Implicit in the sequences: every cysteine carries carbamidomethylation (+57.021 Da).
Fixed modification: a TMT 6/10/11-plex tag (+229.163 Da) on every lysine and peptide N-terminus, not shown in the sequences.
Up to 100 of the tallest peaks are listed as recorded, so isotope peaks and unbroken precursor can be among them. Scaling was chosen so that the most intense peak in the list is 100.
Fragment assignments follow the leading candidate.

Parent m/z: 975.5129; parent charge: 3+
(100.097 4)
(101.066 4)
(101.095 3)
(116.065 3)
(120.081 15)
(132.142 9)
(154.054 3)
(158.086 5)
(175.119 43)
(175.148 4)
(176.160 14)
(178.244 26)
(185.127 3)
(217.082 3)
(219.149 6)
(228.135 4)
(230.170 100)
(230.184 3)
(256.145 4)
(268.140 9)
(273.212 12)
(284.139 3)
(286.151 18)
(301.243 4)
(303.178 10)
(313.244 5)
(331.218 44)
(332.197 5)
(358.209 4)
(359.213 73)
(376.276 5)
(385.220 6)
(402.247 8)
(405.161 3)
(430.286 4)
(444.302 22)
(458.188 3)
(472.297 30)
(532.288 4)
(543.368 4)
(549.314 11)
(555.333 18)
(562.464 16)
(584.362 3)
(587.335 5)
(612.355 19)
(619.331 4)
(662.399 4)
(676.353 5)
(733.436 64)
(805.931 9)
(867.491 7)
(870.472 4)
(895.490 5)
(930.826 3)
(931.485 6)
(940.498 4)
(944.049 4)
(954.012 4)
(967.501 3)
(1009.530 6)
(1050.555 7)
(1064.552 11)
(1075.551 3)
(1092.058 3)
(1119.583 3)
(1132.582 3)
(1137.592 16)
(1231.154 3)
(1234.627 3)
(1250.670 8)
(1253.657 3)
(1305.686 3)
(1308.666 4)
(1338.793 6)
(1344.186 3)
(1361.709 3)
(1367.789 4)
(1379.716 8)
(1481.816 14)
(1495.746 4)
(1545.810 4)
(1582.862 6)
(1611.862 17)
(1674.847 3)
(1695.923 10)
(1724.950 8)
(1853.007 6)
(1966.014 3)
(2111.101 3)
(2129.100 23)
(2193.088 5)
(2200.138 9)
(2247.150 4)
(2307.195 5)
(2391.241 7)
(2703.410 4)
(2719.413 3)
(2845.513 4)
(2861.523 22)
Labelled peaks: 120.081 (Imm-F); 175.119 (y1); 185.127 (int. AI); 217.082 (int. TD); 228.135 (int. VQ); 230.170 (whole tag); 256.145 (int. PW-CO); 284.139 (int. PW); 286.151 (y2-NH3); 303.178 (y2); 331.218 (a1); 332.197 (int. AIF); 359.213 (b1); 385.220 (y3-NH3); 402.247 (y3); 405.161 (int. STTD); 444.302 (a2); 472.297 (b2); 532.288 (y4-NH3); 549.314 (y4); 555.333 (b3-CH4SO); 587.335 (int. NKD); 612.355 (b4-CH4SO); 619.331 (b3); 662.399 (y5); 676.353 (b4); 733.436 (y6); 870.472 (int. PWNKD); 895.490 (b6-CH4SO); 1009.530 (b7-CH4SO); 1050.555 (y9); 1119.583 (y10-H2O); 1137.592 (y10); 1250.670 (y11); 1361.709 (y12-H2O); 1379.716 (y12); 1481.816 (b9-CH4SO); 1545.810 (b9); 1674.847 (b10)
Ranked matches:
* ELM(ox)GPWNKDEISTTDAIFVQR	very high
Modified residues: oxidation on M3
Precursor mass error: +0.5 ppm
Protein: Plasminogen activator inhibitor 1 (SERPINE1, P05121)
Protein positions: 104-124
Species: Homo sapiens
Measured neutral mass: 2923.517 Da
Stretches of unproven order: P5-D9, T13-D15

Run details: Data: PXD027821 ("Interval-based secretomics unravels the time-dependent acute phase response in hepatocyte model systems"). The specimen is from Homo sapiens. The sample: material: secretome (cell culture supernatant). The protease used was trypsin. The data come from Q Exactive.